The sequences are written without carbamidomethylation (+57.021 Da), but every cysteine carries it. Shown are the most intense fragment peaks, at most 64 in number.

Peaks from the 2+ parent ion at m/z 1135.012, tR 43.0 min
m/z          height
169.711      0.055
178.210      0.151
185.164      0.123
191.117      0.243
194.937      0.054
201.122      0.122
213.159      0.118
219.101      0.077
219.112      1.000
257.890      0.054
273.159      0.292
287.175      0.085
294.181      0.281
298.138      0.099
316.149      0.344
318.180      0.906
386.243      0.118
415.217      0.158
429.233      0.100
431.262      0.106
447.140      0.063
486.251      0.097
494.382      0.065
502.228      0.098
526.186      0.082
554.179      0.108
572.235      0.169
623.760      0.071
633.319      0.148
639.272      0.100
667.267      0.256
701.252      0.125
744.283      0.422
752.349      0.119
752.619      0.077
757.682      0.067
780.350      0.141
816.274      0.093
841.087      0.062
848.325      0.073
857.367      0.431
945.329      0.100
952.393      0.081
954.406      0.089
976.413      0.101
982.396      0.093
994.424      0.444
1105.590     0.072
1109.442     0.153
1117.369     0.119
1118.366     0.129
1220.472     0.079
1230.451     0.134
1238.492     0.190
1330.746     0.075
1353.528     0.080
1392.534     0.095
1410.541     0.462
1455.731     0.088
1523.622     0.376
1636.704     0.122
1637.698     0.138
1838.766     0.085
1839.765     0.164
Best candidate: FAVLSDILGDEDHLGDM(diox)DFK
Certainty: 0.90
Mods: dioxidation on M17 | Calculated mass: 2268.0256 Da | Source protein: Polyribonucleotide nucleotidyltransferase (pnp, A5FJZ1) | Organism: Flavobacterium johnsoniae | Order taken from the database: F1-A2, S5-D6, G15-D16, M17-D18, F19-K20
Peak identities:
219.112: b2
318.180: b3
1410.541: y12
994.424: y8
857.367: y7
744.283: y6
1523.622: y13
316.149: internal LSD
294.181: y2
191.117: a2
1238.492: y10
572.235: y4
1839.765: y16 M+1
415.217: internal VLSD
1109.442: y9
633.319: b6
1637.698: y14 M+1
185.164: internal VL-CO
1636.704: y14
201.122: internal LS
213.159: internal VL
431.262: b4
976.413: y8-H2O
429.233: internal LSDI
298.138: internal LSD-H2O
1392.534: y12-H2O
1838.766: y16
1353.528: y11
1220.472: y10-H2O

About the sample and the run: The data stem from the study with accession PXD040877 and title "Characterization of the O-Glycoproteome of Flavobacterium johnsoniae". The sample was obtained from Flavobacterium johnsoniae UW101. Proteins were cut into peptides with trypsin. MS used: Orbitrap Fusion Lumos.